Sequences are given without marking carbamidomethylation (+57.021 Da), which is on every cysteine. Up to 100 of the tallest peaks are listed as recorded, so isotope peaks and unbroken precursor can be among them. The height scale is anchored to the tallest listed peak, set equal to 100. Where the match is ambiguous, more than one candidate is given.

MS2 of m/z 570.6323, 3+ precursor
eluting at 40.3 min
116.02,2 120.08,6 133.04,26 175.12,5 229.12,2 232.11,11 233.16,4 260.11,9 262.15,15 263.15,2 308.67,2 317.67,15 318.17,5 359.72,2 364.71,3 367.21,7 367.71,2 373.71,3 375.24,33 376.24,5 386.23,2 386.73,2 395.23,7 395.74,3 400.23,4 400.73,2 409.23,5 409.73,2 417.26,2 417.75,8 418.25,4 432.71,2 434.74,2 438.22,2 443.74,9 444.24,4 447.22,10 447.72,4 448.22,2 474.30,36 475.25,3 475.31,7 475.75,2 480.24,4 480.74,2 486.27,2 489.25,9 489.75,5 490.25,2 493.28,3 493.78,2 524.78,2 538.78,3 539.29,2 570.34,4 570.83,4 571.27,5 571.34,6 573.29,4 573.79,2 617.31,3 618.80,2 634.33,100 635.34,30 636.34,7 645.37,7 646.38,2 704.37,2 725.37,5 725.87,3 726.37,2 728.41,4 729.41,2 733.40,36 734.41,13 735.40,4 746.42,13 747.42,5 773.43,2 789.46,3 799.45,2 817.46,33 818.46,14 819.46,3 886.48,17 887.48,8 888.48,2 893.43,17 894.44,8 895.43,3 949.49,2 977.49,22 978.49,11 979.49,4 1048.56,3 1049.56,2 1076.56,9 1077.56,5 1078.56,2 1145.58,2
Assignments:
175.12  y1
262.15  y2
375.24  y3
474.30  y4
634.33  y5
317.67  y5²⁺
733.40  y6
367.21  y6²⁺
893.43  y7
447.22  y7²⁺
725.37  y12²⁺
417.26  b3
645.37  b5
746.42  b6
373.71  b6²⁺
817.46  b7
409.23  b7²⁺
977.49  b8
489.25  b8²⁺
1076.56  b9
538.78  b9²⁺
618.80  b10²⁺
617.31  y5-NH3
308.67  y5-H2O²⁺
438.22  y7-H2O²⁺
728.41  b6-H2O
364.71  b6-H2O²⁺
799.45  b7-H2O
480.24  b8-H2O²⁺
233.16  a2
789.46  a7
949.49  a8
1048.56  a9
229.12  int ID
232.11  int CV-CO
260.11  int CV
486.27  int RIDT
120.08  imm(F)
133.04  imm(C(cam))
263.15  y2+i
318.17  y5²⁺+i
367.71  y6²⁺+i
376.24  y3+i
409.73  b7²⁺+i
447.72  y7²⁺+i
448.22  y7²⁺+2i
475.31  y4+i
480.74  b8-H2O²⁺+i
489.75  b8²⁺+i
490.25  b8²⁺+2i
635.34  y5+i
636.34  y5+2i
646.38  b5+i
725.87  y12²⁺+i
726.37  y12²⁺+2i
729.41  b6-H2O+i
734.41  y6+i
735.40  y6+2i
747.42  b6+i
818.46  b7+i
819.46  b7+2i
894.44  y7+i
895.43  y7+2i
978.49  b8+i
979.49  b8+2i
1049.56  a9+i
1077.56  b9+i
1078.56  b9+2i
Possible peptides: {"FIRIDTACVCVLSR": 0.99}
Modified residues: only the fixed ones
Theoretical neutral mass: 1708.8753 Da
Matched intensity: 84%
Cleavages seen: 11 of 13
Observed mass: 1708.875 Da
Order taken from the database: F1-I2, I4-D5

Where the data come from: Sample conditions: run type: standard. The method of fragmentation was HCD. No biological sample was used; the peptides were synthesised.